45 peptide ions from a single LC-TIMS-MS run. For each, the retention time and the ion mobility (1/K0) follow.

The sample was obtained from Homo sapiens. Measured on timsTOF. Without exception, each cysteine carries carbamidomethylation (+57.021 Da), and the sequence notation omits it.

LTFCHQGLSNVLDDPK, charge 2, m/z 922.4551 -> 1/K0 1.175, RT 45.8 min
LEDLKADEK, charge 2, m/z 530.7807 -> 1/K0 0.887, RT 9.1 min
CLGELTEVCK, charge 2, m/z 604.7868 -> 1/K0 0.899, RT 32.6 min
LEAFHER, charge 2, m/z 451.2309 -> 1/K0 0.826, RT 10.9 min
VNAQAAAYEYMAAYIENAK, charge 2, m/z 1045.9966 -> 1/K0 1.345, RT 78.3 min
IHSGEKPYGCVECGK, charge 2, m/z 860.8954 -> 1/K0 1.074, RT 7.8 min
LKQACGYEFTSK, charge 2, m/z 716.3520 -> 1/K0 1.011, RT 16.7 min
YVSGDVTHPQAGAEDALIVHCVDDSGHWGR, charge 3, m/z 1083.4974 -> 1/K0 1.249, RT 47.0 min
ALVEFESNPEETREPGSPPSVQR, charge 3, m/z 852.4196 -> 1/K0 1.059, RT 39.1 min
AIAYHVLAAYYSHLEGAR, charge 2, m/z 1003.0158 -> 1/K0 1.268, RT 55.6 min
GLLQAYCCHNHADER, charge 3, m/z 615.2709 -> 1/K0 0.865, RT 19.0 min
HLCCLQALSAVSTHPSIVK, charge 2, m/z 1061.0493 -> 1/K0 1.304, RT 45.7 min
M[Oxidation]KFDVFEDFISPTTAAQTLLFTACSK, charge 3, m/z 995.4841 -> 1/K0 1.077, RT 88.2 min
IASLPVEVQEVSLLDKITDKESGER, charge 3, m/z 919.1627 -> 1/K0 1.051, RT 71.9 min
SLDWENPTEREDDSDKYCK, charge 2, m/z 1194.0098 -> 1/K0 1.241, RT 28.4 min
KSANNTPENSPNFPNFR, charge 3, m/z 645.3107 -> 1/K0 0.882, RT 31.4 min
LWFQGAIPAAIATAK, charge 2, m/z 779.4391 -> 1/K0 1.054, RT 76.6 min
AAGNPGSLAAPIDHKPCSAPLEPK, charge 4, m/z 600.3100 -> 1/K0 0.927, RT 31.1 min
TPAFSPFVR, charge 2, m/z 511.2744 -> 1/K0 0.861, RT 48.0 min
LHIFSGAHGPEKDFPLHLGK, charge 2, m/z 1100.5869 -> 1/K0 1.258, RT 43.0 min
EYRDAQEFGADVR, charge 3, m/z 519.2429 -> 1/K0 0.827, RT 22.3 min
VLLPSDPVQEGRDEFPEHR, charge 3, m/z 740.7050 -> 1/K0 0.961, RT 41.8 min
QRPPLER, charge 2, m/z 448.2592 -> 1/K0 0.804, RT 7.4 min
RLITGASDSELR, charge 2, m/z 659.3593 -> 1/K0 1.009, RT 18.3 min
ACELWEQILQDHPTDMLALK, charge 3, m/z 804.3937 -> 1/K0 0.947, RT 81.9 min
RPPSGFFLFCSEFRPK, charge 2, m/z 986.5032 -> 1/K0 1.170, RT 60.2 min
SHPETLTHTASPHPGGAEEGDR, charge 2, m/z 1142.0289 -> 1/K0 1.242, RT 7.6 min
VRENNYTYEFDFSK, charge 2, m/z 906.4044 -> 1/K0 1.130, RT 41.3 min
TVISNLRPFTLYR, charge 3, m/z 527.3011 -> 1/K0 0.808, RT 57.4 min
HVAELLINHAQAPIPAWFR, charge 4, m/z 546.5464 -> 1/K0 0.897, RT 67.8 min
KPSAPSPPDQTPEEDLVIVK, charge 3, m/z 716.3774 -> 1/K0 0.894, RT 42.8 min
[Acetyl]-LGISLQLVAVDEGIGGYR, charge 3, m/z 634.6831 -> 1/K0 0.849, RT 62.0 min
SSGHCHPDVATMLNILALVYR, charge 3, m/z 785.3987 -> 1/K0 0.945, RT 84.2 min
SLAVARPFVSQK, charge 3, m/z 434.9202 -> 1/K0 0.795, RT 25.9 min
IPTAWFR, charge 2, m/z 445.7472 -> 1/K0 0.787, RT 49.4 min
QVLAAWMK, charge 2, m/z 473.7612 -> 1/K0 0.830, RT 44.8 min
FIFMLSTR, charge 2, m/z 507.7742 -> 1/K0 0.857, RT 65.7 min
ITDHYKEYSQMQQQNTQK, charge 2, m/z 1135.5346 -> 1/K0 1.222, RT 11.7 min
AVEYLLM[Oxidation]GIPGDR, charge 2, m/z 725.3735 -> 1/K0 1.006, RT 58.1 min
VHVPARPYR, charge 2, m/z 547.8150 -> 1/K0 0.877, RT 8.9 min
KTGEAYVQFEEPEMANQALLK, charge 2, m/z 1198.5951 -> 1/K0 1.290, RT 55.0 min
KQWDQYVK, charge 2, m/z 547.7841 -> 1/K0 0.884, RT 18.7 min
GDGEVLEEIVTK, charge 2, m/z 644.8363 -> 1/K0 0.937, RT 50.2 min
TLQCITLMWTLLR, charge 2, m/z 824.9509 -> 1/K0 1.082, RT 89.1 min
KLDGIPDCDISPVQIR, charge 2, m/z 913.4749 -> 1/K0 1.124, RT 50.1 min